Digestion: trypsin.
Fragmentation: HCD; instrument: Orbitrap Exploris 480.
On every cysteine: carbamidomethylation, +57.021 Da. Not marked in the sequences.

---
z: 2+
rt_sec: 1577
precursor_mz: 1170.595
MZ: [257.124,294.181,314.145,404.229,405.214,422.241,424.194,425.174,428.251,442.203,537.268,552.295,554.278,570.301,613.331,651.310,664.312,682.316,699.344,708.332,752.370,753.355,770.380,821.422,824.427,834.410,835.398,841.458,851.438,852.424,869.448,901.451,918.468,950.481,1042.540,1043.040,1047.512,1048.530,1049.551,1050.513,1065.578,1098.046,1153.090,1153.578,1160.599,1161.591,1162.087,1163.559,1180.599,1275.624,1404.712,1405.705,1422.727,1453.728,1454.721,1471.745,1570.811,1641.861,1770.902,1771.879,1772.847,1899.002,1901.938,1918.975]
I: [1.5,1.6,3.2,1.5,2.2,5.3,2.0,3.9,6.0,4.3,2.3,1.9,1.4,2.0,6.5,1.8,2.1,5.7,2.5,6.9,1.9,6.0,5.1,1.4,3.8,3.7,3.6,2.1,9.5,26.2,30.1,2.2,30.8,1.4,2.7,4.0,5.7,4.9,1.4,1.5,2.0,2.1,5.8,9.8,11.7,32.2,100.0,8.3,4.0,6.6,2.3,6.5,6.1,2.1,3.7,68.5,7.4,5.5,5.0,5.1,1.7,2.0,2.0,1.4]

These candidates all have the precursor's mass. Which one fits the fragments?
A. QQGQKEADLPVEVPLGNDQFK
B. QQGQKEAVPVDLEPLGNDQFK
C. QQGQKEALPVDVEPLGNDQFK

The peptide is QQGQKEAVPVDLEPLGNDQFK (B).

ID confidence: 99%
Fragment annotation: 1162.087 -> precursor-NH3²⁺, 1471.745 -> y13, 1161.591 -> precursor-H2O²⁺, 918.468 -> y8, 869.448 -> b8, 852.424 -> b8-NH3, 1160.599 -> y10, 851.438 -> b8-H2O, 1570.811 -> y14, 708.332 -> y6, 1275.624 -> y11, 1405.705 -> b13-NH3, 1422.727 -> b13, 753.355 -> b7-NH3, 428.251 -> int KEAV, 682.316 -> b6-NH3, 1047.512 -> y9, 1641.861 -> y15, 422.241 -> y3, 770.380 -> b7, 1770.902 -> y16, 442.203 -> b4, 1043.040 -> y19²⁺ isotope, 1180.599 -> b11, 425.174 -> b4-NH3, 1454.721 -> y13-NH3, 314.145 -> b3, 1042.540 -> y19²⁺, 699.344 -> b6, 537.268 -> y4, 1404.712 -> b13-H2O, 901.451 -> y8-NH3, 405.214 -> y3-NH3, 1453.728 -> y13-H2O, 1098.046 -> y20-NH3²⁺, 841.458 -> a8, 424.194 -> b4-H2O, 570.301 -> b5, 1899.002 -> y17, 1065.578 -> b10, 1901.938 -> b18-NH3, 552.295 -> b5-H2O, 752.370 -> b7-H2O, 651.310 -> y5, 294.181 -> y2, 404.229 -> y3-H2O, 257.124 -> b2, 821.422 -> y7